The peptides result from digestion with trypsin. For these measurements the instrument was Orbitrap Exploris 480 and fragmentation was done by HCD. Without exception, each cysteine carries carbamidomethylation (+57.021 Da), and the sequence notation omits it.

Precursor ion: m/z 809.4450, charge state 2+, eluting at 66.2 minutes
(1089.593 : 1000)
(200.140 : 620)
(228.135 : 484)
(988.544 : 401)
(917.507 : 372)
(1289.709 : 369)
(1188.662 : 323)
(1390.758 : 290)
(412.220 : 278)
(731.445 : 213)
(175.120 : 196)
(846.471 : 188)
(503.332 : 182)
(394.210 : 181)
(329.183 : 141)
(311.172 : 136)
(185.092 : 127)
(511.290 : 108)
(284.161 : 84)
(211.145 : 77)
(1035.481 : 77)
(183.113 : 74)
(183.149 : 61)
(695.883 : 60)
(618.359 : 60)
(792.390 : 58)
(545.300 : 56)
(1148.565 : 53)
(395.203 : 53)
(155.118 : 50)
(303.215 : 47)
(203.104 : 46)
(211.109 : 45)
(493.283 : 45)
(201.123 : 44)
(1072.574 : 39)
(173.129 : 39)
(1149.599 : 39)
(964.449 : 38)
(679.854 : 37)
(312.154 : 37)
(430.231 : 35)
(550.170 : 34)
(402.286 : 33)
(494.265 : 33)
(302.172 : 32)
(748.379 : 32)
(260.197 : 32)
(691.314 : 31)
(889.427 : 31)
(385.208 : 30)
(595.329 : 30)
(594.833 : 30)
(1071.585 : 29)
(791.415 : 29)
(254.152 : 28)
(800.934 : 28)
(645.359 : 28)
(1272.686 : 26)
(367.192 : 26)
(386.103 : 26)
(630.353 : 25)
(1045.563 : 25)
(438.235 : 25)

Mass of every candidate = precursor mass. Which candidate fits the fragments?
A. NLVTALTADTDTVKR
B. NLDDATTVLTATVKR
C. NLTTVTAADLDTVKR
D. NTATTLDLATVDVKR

Selected: C, NLTTVTAADLDTVKR. b and y ions matched: 8 for A, 7 for B, 21 for C and 3 for D.

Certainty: 99%
Identified fragments: y1 +R (175.120), y2 +K (303.215), y3 +V (402.286), y4 +T (503.332), y5 +D (618.359), y6 +L (731.445), y7 +D (846.471), y8 +A (917.507), y9 +A (988.544), y10 +T (1089.593), y10 2+ (545.300), y11 +V (1188.662), y11 2+ (594.833), y12 +T (1289.709), y12 2+ (645.359), y13 +T (1390.758), y13 2+ (695.883), b2 +NL (228.135), b3 +T (329.183), b4 +T (430.231), b6 +VT (630.353), y10-H2O (1071.585), y10-NH3 (1072.574), y12-NH3 (1272.686), b2-NH3 (211.109), b3-H2O (311.172), b3-NH3 (312.154), b4-H2O (412.220), b5-H2O (511.290), a2 (200.140), precursor-NH3 2+ (800.934), int(TV-CO) (173.129), int(TV-H2O) (183.113), int(TT-H2O) (185.092), int(TV) (201.123), int(TT) (203.104), int(TTV-H2O) (284.161), int(TTV) (302.172), y11 2+ iso1 (595.329)